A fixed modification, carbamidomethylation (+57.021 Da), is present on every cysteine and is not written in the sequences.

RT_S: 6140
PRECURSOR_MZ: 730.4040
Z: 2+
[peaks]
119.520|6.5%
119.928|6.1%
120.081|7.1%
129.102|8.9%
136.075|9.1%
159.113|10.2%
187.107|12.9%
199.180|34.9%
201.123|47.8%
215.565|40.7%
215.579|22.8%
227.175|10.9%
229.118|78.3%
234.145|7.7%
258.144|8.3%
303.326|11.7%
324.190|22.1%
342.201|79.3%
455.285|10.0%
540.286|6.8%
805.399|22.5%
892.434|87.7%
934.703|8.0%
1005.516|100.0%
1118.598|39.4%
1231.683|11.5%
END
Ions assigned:
m/z 1005.516: y8
m/z 1118.598: y9
m/z 1231.683: y10
m/z 229.118: b2
m/z 342.201: b3
m/z 455.285: b4
m/z 129.102: y1-H2O
m/z 258.144: y2-H2O
m/z 324.190: b3-H2O
m/z 201.123: a2
m/z 199.180: LL-CO internal
m/z 227.175: LL internal
m/z 120.081: imm F
Peptide candidates:
  LDLLN(+0.98)EIPFKEK	0.35

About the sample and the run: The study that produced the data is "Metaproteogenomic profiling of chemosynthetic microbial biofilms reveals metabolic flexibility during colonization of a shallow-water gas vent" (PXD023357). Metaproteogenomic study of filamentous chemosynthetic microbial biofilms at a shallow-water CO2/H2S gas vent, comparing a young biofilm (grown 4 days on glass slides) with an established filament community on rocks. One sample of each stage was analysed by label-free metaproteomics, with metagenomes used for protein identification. Sample details: organism: microbial mat metagenome (Epsilon- and Gammaproteobacteria); material: filamentous microbial biofilm; setting: shallow-water marine gas vent, about 3 m depth; extract: total protein, Laemmli buffer and urea, in-gel trypsin digest; method: label-free nanoLC-MS/MS, C18, Q Exactive HF, data-dependent acquisition. Proteins were digested with trypsin.